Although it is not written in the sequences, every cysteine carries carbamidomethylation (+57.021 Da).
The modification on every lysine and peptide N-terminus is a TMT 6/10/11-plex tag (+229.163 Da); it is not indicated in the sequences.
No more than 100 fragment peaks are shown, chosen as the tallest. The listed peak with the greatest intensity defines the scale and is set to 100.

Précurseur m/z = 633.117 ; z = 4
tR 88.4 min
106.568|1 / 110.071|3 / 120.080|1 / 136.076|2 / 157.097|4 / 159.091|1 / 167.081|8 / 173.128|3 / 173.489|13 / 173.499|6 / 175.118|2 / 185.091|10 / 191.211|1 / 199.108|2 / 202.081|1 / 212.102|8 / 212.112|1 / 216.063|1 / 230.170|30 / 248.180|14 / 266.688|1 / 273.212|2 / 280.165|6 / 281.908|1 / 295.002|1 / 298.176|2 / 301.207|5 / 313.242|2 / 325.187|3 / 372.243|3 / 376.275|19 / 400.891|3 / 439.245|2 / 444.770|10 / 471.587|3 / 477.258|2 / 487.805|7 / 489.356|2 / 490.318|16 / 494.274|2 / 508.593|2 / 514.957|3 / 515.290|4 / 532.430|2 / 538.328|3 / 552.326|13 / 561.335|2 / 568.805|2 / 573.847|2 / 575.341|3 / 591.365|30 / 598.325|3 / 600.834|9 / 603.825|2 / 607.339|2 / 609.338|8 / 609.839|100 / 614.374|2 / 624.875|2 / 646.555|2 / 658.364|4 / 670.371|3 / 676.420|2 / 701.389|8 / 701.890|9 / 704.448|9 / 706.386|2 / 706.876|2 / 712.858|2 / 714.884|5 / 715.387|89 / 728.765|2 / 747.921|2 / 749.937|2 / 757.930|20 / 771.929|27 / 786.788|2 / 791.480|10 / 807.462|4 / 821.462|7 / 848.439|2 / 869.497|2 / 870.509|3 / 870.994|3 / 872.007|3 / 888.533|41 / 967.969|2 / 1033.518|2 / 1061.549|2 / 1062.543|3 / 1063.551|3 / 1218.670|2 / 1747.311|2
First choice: AASGTKEDPNLVPSITNK
Confidence: confident
Mods: only the fixed ones; Molecular formula: C102[13C]12H192N25[15N]3O35; Calculated monoisotopic mass: 2528.4419 Da; Bond coverage: 14 of 17; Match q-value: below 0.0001; Source protein: Cytochrome c oxidase subunit 5B, mitochondrial (COX5B, Q5S3G4); Species: Sus scrofa; Residues whose order the peaks leave open: S3-K6
Identified fragments: 157.097 = PS-CO internal, 167.081 = PS-H2O internal, 185.091 = PS internal, 212.102 = PN internal, 230.170 = whole tag, 273.212 = a1, 280.165 = PSI-H2O internal, 298.176 = PSI internal, 301.207 = b1, 325.187 = PNL internal, 372.243 = b2, 376.275 = y1, 444.770 = y6++, 487.805 = b6++, 490.318 = y2, 552.326 = b7++, 591.365 = y3, 600.834 = b8-H2O++, 609.839 = b8++, 658.364 = b9++, 704.448 = y4, 706.386 = b10-H2O++, 706.876 = b10-NH3++, 715.387 = b10++, 771.929 = b11++, 791.480 = y5, 821.462 = b12++, 888.533 = y6, 1218.670 = b8

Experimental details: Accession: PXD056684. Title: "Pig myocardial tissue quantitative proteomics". The material is from Sus scrofa domesticus. Experimental condition: strain: Large White; material: myocardial tissue. The proteins underwent trypsin digestion. Instrument = Orbitrap Fusion; fragmentation = HCD.